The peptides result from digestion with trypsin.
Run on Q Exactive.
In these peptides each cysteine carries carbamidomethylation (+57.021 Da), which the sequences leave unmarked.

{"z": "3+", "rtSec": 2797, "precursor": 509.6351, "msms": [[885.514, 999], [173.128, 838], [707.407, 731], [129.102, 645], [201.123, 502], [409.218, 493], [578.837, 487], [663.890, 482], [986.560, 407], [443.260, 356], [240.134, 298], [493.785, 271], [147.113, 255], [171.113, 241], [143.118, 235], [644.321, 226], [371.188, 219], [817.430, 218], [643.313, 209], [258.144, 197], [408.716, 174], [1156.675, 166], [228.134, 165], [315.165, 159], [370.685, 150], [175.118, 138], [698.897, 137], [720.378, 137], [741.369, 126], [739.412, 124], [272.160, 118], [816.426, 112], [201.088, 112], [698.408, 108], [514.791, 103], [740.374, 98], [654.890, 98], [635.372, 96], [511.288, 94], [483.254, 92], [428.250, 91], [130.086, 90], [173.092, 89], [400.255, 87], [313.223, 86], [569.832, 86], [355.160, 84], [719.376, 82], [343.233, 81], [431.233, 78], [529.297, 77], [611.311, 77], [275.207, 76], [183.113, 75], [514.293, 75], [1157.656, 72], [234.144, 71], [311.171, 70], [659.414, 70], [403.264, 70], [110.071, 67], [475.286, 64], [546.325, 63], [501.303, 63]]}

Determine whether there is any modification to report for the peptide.
No modification to report.

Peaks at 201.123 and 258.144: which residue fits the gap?
The difference is 57.021, which corresponds to glycine (G), residue mass 57.021.

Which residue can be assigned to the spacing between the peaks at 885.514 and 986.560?
Between the peaks lies a gap of 101.046, matching threonine (T), for which the residue mass is 101.048.

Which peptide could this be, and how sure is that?
ISGLGLTPEQKQKK
Match confidence: 99%
Competing matches: -

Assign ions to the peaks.
885.514 = y(7)+, 173.128 = a(2)+, 707.407 = y(13)++, 129.102 = y(1)-H2O+, 201.123 = b(2)+, 578.837 = y(10)++, 663.890 = y(12)++, 986.560 = y(8)+, 443.260 = y(7)++, 240.134 = b(3)-H2O+, 493.785 = y(8)++, 147.113 = y(1)+, 171.113 = internal GL, 143.118 = internal GL-CO, 258.144 = b(3)+, 1156.675 = y(10)+, 228.134 = internal GLG, 315.165 = internal SGLG, 698.897 = y(13)-NH3++, 739.412 = internal PEQKQK, 272.160 = internal GLT, 654.890 = y(12)-H2O++, 635.372 = y(11)++, 483.254 = internal PEQK, 428.250 = b(5)+, 130.086 = y(1)-NH3+, 400.255 = a(5)+, 569.832 = y(10)-H2O++, 355.160 = internal PEQ, 611.311 = internal PEQKQ, 275.207 = y(2)+, 183.113 = b(2)-H2O+, 659.414 = y(5)+, 403.264 = y(3)+

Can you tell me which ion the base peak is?
The ion y(7)+ gives the peak at m/z 885.514; it corresponds to the last 7 residues (PEQKQKK), charge 1+.